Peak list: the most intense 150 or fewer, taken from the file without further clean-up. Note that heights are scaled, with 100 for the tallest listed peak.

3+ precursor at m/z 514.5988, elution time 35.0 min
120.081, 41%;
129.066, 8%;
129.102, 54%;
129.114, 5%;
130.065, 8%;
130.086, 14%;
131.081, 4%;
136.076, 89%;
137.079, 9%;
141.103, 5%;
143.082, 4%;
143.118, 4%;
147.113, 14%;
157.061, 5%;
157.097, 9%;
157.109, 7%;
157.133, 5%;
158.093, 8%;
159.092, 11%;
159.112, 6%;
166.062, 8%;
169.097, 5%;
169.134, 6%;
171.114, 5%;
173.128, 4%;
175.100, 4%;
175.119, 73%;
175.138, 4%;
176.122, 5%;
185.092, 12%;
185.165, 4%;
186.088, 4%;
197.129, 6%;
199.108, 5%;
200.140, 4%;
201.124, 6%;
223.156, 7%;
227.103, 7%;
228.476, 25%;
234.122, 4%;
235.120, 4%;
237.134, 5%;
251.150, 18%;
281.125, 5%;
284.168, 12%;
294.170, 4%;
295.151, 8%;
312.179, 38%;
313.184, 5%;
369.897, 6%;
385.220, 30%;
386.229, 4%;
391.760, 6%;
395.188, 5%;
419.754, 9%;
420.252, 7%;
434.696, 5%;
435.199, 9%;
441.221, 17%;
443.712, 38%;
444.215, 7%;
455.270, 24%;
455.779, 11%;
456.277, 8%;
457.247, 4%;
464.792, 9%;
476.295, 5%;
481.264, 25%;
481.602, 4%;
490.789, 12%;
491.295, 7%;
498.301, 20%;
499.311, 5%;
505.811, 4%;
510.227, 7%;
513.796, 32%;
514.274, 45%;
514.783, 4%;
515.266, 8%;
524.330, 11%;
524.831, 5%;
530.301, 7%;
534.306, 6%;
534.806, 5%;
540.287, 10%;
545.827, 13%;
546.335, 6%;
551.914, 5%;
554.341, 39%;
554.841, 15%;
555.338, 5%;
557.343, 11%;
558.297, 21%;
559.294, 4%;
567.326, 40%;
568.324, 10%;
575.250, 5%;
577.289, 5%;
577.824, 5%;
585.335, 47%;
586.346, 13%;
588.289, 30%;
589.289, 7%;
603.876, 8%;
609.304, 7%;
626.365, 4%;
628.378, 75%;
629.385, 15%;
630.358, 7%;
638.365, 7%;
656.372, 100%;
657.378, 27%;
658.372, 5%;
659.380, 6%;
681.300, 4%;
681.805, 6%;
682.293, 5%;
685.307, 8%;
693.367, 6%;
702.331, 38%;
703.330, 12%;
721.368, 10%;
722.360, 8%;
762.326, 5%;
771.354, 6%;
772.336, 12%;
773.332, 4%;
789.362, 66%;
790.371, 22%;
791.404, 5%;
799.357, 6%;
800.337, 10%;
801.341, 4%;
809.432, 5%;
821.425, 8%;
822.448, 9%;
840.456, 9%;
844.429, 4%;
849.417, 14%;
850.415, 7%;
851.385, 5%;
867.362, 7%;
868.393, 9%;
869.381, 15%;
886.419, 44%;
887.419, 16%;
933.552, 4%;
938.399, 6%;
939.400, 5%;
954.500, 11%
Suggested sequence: RVEISAPSNFEHR (confidence 99%)
Modifications: none | Molecular formula: C66H104N22O21 | Calculated monoisotopic mass: 1540.7746 Da | Mass error: -0.0 ppm | Bond coverage: 10 of 12 | Source protein: Serine/threonine-protein kinase PAK 4 (PAK4, O96013) | Protein positions: 8-20 | Residues whose order the peaks leave open: R1-E3
Ion assignments:
175.119: y1
312.179: y2
441.221: y3
588.289: y4
702.331: y5
789.362: y6
395.188: y6²⁺
886.419: y7
443.712: y7²⁺
385.220: b3
498.301: b4
585.335: b5
656.372: b6
840.456: b8
954.500: b9
157.109: y1-H2O
158.093: y1-NH3
294.170: y2-H2O
295.151: y2-NH3
685.307: y5-NH3
771.354: y6-H2O
772.336: y6-NH3
435.199: y7-NH3²⁺
120.081: b2-NH3²⁺
567.326: b5-H2O
284.168: b5-H2O²⁺
638.365: b6-H2O
822.448: b8-H2O
129.114: a1
557.343: a5
628.378: a6
141.103: int(AP-CO)
157.097: int(PS-CO)
169.097: int(AP)
173.128: int(IS-CO)
185.092: int(PS)
201.124: int(IS)
176.122: y1 13C
313.184: y2 13C
444.215: y7²⁺ 13C
589.289: y4 13C
629.385: a6 13C
657.378: b6 13C
703.330: y5 13C
790.371: y6 13C
887.419: y7 13C

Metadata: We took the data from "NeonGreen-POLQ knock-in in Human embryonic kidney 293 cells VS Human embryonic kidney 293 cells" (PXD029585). The sample was obtained from Homo sapiens. Pull-down of endogenously NeonGreen-tagged DNA polymerase theta (Polθ) from nuclear extracts of HEK-293T knock-in cells to identify its binding partners, compared with the same beads incubated in extracts of untagged parental HEK cells. The study addresses how Polθ repairs DNA double-strand breaks in mitosis and interacts with homologous recombination proteins; three independent experiments were analysed. Conditions of this sample: strain: HEK-293T; material: nuclear extract; extract: mNeonGreen-Trap immunoprecipitation. Protease for the digest: trypsin. MS instrument: Orbitrap Exploris 480 | fragmentation: HCD.